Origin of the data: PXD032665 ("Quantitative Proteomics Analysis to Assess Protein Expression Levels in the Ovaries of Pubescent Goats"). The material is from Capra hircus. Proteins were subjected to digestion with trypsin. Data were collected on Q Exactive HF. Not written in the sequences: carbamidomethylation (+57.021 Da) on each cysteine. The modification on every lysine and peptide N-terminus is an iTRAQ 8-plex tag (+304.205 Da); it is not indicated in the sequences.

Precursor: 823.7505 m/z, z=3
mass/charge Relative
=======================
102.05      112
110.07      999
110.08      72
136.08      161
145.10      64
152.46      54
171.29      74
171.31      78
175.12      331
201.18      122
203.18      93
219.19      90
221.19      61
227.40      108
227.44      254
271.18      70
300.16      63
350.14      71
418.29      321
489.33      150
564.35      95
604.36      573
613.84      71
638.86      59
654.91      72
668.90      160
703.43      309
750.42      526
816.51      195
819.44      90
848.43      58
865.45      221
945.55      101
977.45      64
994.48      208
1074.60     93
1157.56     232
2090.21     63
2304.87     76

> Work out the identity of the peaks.
- 175.12: y1+ +R
- 564.35: y4+ +YII
- 750.42: y6+ +GE
- 865.45: y7+ +N(+0.98)
- 994.48: y8+ +E
- 1157.56: y9+ +Y
- 418.29: b1+ +L
- 489.33: b2+ +A
- 604.36: b3+ +D
- 703.43: b4+ +V
- 816.51: b5+ +L
- 945.55: b6+ +E
- 1074.60: b7+ +E
- 271.18: y2-NH3+
- 848.43: y7-NH3+
- 977.45: y8-NH3+
- 350.14: GEY internal
- 102.05: immonium E
- 110.07: immonium H
- 136.08: immonium Y

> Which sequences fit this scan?
LADVLEETHYEN(+0.98)GEYIIR (confident, 99%)

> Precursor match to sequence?
The mass error is -3.3 ppm, as the calculated m/z is 823.7532.